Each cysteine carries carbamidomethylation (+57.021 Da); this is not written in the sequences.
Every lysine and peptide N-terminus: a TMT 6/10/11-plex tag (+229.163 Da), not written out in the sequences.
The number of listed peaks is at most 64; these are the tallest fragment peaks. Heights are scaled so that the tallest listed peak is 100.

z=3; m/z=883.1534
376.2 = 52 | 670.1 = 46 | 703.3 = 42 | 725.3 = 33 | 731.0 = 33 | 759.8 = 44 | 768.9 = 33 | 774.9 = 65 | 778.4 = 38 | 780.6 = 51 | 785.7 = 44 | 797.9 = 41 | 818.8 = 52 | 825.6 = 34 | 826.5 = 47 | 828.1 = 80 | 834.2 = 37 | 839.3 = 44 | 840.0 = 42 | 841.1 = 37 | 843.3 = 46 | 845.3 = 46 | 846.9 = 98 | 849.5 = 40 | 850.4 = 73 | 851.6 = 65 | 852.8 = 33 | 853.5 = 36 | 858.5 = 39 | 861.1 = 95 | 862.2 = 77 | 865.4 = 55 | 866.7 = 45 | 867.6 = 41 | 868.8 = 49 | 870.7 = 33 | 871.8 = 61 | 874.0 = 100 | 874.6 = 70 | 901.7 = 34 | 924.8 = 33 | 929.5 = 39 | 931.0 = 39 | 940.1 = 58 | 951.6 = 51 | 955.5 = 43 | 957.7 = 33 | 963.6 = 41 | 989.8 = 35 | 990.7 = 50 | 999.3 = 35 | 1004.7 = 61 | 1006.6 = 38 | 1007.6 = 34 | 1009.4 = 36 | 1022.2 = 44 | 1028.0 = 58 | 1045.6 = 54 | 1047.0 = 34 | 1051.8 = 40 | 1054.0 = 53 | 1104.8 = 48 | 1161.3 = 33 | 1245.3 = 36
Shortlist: {"VIGTLLGTVDKHSVEVTNCF": "almost certain, 99%"}
PTMs: only the fixed ones | Monoisotopic mass: 2646.4457 Da | Mass error: -2.8 ppm | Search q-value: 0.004 | Measured neutral mass: 2646.438 Da | Peptide ends: one end was not made by the enzyme | Order not fixed by the main ion series: V1-L6, G7-D10, S13-V14, N18-F20
Fragment annotation:
376.2 = 52 [?] | 670.1 = 46 [?] | 703.3 = 42 [?] | 725.3 = 33 [y10++] | 731.0 = 33 [?] | 759.8 = 44 [?] | 768.9 = 33 [?] | 774.9 = 65 [?] | 778.4 = 38 [b11++] | 780.6 = 51 [?] | 785.7 = 44 [?] | 797.9 = 41 [?] | 818.8 = 52 [?] | 825.6 = 34 [?] | 826.5 = 47 [b6+] | 828.1 = 80 [?] | 834.2 = 37 [?] | 839.3 = 44 [?] | 840.0 = 42 [?] | 841.1 = 37 [?] | 843.3 = 46 [?] | 845.3 = 46 [?] | 846.9 = 98 [?] | 849.5 = 40 [?] | 850.4 = 73 [?] | 851.6 = 65 [?] | 852.8 = 33 [?] | 853.5 = 36 [?] | 858.5 = 39 [?] | 861.1 = 95 [?] | 862.2 = 77 [?] | 865.4 = 55 [?] | 866.7 = 45 [?] | 867.6 = 41 [?] | 868.8 = 49 [?] | 870.7 = 33 [?] | 871.8 = 61 [?] | 874.0 = 100 [?] | 874.6 = 70 [?] | 901.7 = 34 [?] | 924.8 = 33 [?] | 929.5 = 39 [?] | 931.0 = 39 [?] | 940.1 = 58 [b14++] | 951.6 = 51 [?] | 955.5 = 43 [y8+] | 957.7 = 33 [?] | 963.6 = 41 [?] | 989.8 = 35 [?] | 990.7 = 50 [?] | 999.3 = 35 [?] | 1004.7 = 61 [b15++] | 1006.6 = 38 [?] | 1007.6 = 34 [?] | 1009.4 = 36 [?] | 1022.2 = 44 [?] | 1028.0 = 58 [?] | 1045.6 = 54 [?] | 1047.0 = 34 [?] | 1051.8 = 40 [?] | 1054.0 = 53 [b16++] | 1104.8 = 48 [b17++] | 1161.3 = 33 [?] | 1245.3 = 36 [?]

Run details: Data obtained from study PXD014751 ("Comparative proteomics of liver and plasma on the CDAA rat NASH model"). The specimen is from Rattus norvegicus. Sample conditions: strain: Han Wistar (RjHan:WI); time: 12 weeks on diet; diet: CDAA and CSAA animals mixed in one TMT plex. Digested with trypsin. MS instrument: Orbitrap Fusion Lumos | fragmentation: CID. Fragments were measured at unit resolution, so match them within 0.5 m/z.